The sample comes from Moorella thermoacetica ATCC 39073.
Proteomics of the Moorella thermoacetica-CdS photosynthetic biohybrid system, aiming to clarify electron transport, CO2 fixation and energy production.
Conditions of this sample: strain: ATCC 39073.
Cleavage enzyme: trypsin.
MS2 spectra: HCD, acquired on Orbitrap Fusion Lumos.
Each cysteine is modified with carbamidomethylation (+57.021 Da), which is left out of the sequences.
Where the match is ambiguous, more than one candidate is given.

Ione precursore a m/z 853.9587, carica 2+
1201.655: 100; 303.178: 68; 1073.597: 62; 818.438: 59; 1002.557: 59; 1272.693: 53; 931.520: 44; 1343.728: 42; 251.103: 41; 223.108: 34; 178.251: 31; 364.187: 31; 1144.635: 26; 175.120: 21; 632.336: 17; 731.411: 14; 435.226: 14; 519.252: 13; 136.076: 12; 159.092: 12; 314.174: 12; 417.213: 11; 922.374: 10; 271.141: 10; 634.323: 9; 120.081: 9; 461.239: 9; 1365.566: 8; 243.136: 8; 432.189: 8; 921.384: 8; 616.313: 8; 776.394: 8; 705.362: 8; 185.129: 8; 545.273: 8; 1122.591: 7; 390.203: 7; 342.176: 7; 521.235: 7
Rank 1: SYIAAGAAAISVLTDQR
Conf.: high
Modifications: none
Molecular formula: C74H123N21O25
Error: +1.7 ppm
Bond coverage: 14 of 16
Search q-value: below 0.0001
Protein: Indole-3-glycerol phosphate synthase (trpC, Q2RIT7)
Taxon: Moorella thermoacetica
Observed mass: 1705.903 Da
Residues whose order the peaks leave open: S1-Y2, T14-D15
Identified fragments:
136.076  Imm-Y
175.120  y1
185.129  internal IA
223.108  a2
251.103  b2
271.141  internal AAGA
303.178  y2
364.187  b3
417.213  b4-H2O
435.226  b4
519.252  y4
545.273  b6-H2O
616.313  b7-H2O
632.336  y5
634.323  b7
705.362  b8
731.411  y6
776.394  b9
818.438  y7
931.520  y8
1002.557  y9
1073.597  y10
1144.635  y11
1201.655  y12
1272.693  y13
1343.728  y14